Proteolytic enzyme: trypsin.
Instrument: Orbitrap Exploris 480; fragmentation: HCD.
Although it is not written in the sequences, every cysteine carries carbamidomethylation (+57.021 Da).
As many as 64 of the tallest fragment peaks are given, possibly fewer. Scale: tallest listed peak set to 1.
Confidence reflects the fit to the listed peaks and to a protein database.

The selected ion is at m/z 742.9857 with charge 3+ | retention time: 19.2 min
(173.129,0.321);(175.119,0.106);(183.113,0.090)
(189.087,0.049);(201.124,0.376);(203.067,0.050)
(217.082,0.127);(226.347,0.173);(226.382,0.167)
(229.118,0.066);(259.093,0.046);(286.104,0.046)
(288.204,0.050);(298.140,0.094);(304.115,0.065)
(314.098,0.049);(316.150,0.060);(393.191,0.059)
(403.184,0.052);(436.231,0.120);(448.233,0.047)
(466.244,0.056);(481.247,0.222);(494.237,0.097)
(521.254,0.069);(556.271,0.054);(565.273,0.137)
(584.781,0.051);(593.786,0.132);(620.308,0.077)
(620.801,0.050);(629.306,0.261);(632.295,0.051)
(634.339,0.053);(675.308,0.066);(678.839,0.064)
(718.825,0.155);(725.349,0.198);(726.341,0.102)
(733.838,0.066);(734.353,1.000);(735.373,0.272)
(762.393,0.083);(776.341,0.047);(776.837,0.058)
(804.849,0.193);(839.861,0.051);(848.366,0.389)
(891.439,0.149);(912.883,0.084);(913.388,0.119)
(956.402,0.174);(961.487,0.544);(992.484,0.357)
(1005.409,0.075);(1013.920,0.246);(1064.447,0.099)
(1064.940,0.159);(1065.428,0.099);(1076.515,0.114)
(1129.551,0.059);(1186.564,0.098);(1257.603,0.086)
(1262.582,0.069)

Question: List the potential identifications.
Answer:
1. VTDSESGDSSGEDPEGNKGFGR, probability 0.99

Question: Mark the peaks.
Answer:
y1: 175.12
y4: 436.23
y9: 961.49
y9++: 481.25
y10: 1076.52
y12: 1262.58
y13++: 675.31
y14++: 718.83
y15++: 776.34
y16++: 804.85
y17++: 848.37
y18++: 912.88
y19++: 956.40
y20++: 1013.92
y21++: 1064.45
b2: 201.12
b3: 316.15
b4: 403.18
y20-NH3++: 1005.41
b2-H2O: 183.11
b3-H2O: 298.14
a2: 173.13
TD-CO internal: 189.09
DS internal: 203.07
TD internal: 217.08
TDS-H2O internal: 286.10
TDS internal: 304.12
y15++ M+1: 776.84
y18++ M+1: 913.39
y21++ M+1: 1064.94
Probably mixed in: EVAGHTEQLQMSR, charge 2, m/z 743.36; its peaks: b2 229.12, y3 393.19, b5 494.24, y4 521.25, y5 634.34, y6 762.39, y7 891.44, y8 992.48, y9 1129.55, y10 1186.56, y11 1257.60